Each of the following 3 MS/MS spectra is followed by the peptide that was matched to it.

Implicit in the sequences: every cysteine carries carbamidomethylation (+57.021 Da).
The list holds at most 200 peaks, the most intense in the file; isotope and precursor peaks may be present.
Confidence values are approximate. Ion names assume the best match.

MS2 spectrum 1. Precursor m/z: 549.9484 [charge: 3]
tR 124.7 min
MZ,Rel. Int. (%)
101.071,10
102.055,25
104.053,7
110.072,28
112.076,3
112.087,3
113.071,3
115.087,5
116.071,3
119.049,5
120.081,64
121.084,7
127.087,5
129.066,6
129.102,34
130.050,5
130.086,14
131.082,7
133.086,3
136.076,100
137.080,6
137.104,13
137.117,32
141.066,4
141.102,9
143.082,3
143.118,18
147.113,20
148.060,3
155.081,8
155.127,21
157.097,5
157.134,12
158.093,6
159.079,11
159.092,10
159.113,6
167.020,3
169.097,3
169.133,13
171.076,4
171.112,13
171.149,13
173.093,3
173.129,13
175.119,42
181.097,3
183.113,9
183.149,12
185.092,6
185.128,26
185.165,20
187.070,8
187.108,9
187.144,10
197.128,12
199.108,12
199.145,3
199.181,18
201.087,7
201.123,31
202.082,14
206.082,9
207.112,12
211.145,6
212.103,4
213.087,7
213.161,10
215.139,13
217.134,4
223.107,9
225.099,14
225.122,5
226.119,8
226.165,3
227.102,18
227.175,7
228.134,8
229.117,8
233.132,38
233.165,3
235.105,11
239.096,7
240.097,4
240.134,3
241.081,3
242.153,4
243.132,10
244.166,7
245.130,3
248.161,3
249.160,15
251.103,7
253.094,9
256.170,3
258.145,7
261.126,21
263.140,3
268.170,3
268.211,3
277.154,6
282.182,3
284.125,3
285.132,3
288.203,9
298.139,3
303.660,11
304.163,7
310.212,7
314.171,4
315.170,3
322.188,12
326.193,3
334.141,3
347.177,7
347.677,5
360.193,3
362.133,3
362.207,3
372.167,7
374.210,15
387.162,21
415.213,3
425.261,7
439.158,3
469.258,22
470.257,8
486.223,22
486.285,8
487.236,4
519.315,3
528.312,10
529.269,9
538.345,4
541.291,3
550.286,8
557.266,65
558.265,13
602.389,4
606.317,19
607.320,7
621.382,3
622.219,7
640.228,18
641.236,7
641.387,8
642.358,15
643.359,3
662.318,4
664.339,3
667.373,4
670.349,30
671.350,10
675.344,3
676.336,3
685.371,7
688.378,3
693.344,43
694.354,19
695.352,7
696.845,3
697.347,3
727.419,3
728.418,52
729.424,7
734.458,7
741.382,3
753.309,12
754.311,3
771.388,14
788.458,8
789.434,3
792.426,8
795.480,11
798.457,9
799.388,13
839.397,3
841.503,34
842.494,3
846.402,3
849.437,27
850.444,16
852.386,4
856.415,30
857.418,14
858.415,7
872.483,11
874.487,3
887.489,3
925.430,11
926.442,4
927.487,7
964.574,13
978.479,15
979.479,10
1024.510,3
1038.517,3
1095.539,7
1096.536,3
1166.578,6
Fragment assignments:
102.055 imm. E
110.072 imm. H
112.087 imm. R-NH3
120.081 imm. F
121.084 imm. F M+1
158.093 y1-NH3
175.119 y1
235.105 b4-NH3++
303.660 y4++
304.163 y4++ M+1
314.171 int ALE
322.188 y2
347.177 y5++
347.677 y5++ M+1
372.167 int SHF
387.162 b3
469.258 y3
470.257 y3 M+1
486.223 b4
529.269 a5
557.266 b5
558.265 b5 M+1
606.317 y4
607.320 y4 M+1
642.358 a6
643.359 a6 M+1
670.349 b6
671.350 b6 M+1
675.344 y5-H2O
693.344 y5
792.426 y6
799.388 b7
839.397 b8-NH3
849.437 y7
850.444 y7 M+1
856.415 b8
857.418 b8 M+1
858.415 b8 M+2
978.479 y8
979.479 y8 M+1
1024.510 b10-H2O
Matches: {"RDDVALEGVSHFFR": "confident, 99%"}

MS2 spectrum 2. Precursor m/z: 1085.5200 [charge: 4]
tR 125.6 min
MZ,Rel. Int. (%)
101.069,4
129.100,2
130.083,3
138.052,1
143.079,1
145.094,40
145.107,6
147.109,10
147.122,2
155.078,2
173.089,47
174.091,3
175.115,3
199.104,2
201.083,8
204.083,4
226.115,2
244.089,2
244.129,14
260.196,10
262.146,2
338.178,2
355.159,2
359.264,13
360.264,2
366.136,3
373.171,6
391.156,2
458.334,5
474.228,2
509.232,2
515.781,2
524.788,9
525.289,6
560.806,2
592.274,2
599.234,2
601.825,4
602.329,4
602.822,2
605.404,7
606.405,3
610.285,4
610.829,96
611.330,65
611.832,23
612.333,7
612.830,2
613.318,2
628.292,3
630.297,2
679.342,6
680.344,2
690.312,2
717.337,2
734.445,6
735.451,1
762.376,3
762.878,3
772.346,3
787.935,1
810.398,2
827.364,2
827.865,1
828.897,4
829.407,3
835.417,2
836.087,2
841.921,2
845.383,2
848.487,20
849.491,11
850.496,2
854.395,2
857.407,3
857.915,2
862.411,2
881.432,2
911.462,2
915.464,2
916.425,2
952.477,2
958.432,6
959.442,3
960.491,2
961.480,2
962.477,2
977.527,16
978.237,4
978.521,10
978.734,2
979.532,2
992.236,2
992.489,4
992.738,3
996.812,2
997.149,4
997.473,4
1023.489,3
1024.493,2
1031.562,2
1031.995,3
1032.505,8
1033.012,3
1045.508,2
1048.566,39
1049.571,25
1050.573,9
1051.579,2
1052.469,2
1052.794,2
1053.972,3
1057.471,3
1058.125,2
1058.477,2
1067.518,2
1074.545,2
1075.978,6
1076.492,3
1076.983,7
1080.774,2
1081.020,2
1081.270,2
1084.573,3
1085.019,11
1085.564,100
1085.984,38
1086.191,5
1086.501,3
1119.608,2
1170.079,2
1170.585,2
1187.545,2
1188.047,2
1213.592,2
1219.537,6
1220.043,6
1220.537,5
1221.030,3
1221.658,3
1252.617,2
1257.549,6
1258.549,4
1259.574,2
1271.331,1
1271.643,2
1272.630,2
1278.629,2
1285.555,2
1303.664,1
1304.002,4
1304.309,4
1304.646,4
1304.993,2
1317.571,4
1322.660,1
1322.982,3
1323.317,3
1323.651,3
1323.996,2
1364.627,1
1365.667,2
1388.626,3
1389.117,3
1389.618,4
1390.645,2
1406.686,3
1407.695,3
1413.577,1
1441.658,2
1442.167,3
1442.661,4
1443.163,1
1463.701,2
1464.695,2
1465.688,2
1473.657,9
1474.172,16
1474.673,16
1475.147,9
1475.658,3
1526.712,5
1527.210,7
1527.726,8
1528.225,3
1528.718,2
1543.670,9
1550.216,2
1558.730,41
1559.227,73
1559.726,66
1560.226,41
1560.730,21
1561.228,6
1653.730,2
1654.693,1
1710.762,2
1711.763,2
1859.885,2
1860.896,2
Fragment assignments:
244.129 int TAA
260.196 y2
359.264 y3
360.264 y3 M+1
373.171 int TAAE
458.334 y4
515.781 y9-H2O++
524.788 y9++
525.289 y9++ M+1
601.825 y11-H2O++
602.329 y11-H2O++ M+1
605.404 y5
606.405 y5 M+1
610.829 y11++
611.330 y11++ M+1
611.832 y11++ M+2
612.333 y11++ M+3
734.445 y6
735.451 y6 M+1
848.487 y7
849.491 y7 M+1
850.496 y7 M+2
977.527 y8
992.489 y33++++
992.738 y33++++ M+1
1023.489 b17-NH3++
1031.995 b17++
1048.566 y9
1049.571 y9 M+1
1050.573 y9 M+2
1051.579 y9 M+3
1081.020 parent-H2O++++
1081.270 parent-H2O++++ M+1
1119.608 y10
1473.657 b24-NH3++
1474.172 b24-NH3++ M+1
1474.673 b24-NH3++ M+2
Matches: {"[+43.0058]-EAELRSMQDVVEDFKNKYEDEINHRTAAENEFVVLK": "probable, 90%"}

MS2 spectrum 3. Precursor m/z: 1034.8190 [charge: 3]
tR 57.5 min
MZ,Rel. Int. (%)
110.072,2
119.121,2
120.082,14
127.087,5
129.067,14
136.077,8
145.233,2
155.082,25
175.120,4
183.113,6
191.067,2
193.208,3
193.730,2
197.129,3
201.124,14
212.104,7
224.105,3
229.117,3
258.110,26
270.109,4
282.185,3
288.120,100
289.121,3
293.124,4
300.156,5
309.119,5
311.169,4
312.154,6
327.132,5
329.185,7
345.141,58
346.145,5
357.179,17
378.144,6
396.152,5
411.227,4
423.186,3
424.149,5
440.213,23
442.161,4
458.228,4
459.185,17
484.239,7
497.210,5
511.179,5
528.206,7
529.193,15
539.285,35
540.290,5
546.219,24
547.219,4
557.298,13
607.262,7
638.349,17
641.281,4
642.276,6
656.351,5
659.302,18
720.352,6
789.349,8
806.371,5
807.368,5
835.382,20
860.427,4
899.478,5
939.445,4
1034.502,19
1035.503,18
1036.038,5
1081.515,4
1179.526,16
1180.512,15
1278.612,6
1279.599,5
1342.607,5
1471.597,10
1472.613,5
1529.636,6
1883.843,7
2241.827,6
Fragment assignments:
110.072 imm. H
120.082 imm. F
127.087 int GP-CO
129.067 b2
136.077 imm. Y
155.082 int GP
183.113 int VT-H2O
191.067 y2
197.129 int VP
201.124 int VT
212.104 int GPG
229.117 int EV
258.110 b3
270.109 y3-H2O
288.120 y3
289.121 y3 M+1
300.156 int AEV
327.132 y4-H2O
329.185 a4
345.141 y4
346.145 y4 M+1
357.179 b4
440.213 b5-H2O
442.161 y5-NH3
458.228 b5
459.185 y5
528.206 y6-H2O
529.193 y6-NH3
539.285 b6-H2O
540.290 b6-H2O M+1
546.219 y6
547.219 y6 M+1
557.298 b6
607.262 int PWDHA
638.349 b7-H2O
642.276 y7-NH3
659.302 y7
720.352 int PWDHAL
789.349 y8-NH3
806.371 y8
807.368 y8 M+1
Matches: {"GAEVTVVPWDHALDSQEYEGLFLSNGPGD": "probable, 90%"}

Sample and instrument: The sample material stems from Homo sapiens. For these spectra the fragmentation method was HCD.